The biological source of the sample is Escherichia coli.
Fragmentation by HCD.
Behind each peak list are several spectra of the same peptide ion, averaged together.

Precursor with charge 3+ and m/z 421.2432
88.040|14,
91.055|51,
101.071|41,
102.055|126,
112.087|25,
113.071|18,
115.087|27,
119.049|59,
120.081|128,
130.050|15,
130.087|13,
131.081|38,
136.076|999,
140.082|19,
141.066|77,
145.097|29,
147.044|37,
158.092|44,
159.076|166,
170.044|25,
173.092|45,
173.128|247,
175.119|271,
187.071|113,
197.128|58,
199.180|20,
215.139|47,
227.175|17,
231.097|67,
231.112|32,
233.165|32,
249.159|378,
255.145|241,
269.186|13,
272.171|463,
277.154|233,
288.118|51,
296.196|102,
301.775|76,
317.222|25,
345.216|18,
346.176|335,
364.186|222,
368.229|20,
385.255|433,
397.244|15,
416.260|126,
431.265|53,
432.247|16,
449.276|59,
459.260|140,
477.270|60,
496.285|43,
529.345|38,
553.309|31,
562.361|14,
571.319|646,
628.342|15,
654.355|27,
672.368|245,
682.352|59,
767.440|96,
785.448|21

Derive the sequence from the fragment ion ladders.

The neutral mass of the precursor (m/z 421.2432, 3+) is 1260.708 Da.

y series (read from the C-terminus; start 19.018, water plus a proton):
y1 175.119: +156.101 = R
y2 272.171: +97.052 = P
y3 385.255: +113.084 = L/I
y? 571.319: +186.064 = possibly W, or A + D, or E + G (order not shown)
y? 672.368: +101.049 = T
y? 785.448: +113.080 = L/I
MH+ - last y ion: 476.27 = residues not identified by this step

b ladder (N-terminus first), start = proton (1.007):
b2 277.154: +276.147 = possibly L/I + Y (order not shown)
b3 364.186: +87.032 = S
b4 477.270: +113.084 = L/I

Together the steps give [276.147 Da]SLLT[186.064 Da]LPR, with each open stretch written as its mass. Read L as L or I.

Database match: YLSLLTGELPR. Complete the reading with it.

276.147 Da is YL, whose residues add up to 276.147.
186.064 Da is GE, whose residues add up to 186.064.
Its calculated mass is 1260.708 Da, and the precursor gives 1260.708.

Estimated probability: 99%
Ion assignments: imm(Y) = 136.076 | y5 = 571.319 | y2 = 272.171 | y3 = 385.255 | a2 = 249.159 | b3-H2O = 346.176 | y1 = 175.119 | y6 = 672.368 | y2-NH3 = 255.145 | b2 = 277.154 | b3 = 364.186 | internal-TG = 159.076 | b4-H2O = 459.260 | imm(E) = 102.055 | internal-GE = 187.071 | y7-H2O = 767.440 | internal-TG-H2O = 141.066 | b4 = 477.270 | a4 = 449.276 | internal-LT-H2O = 197.128 | internal-TGE = 288.118 | internal-LT = 215.139 | y1-NH3 = 158.092 | y4-H2O = 496.285 | internal-TG-CO = 131.081 | y5-H2O = 553.309 | y6-H2O = 654.355 | imm(R-NH3) = 112.087 | y7 = 785.448 | y3-NH3 = 368.229 | internal-LL-CO = 199.180 | internal-LL = 227.175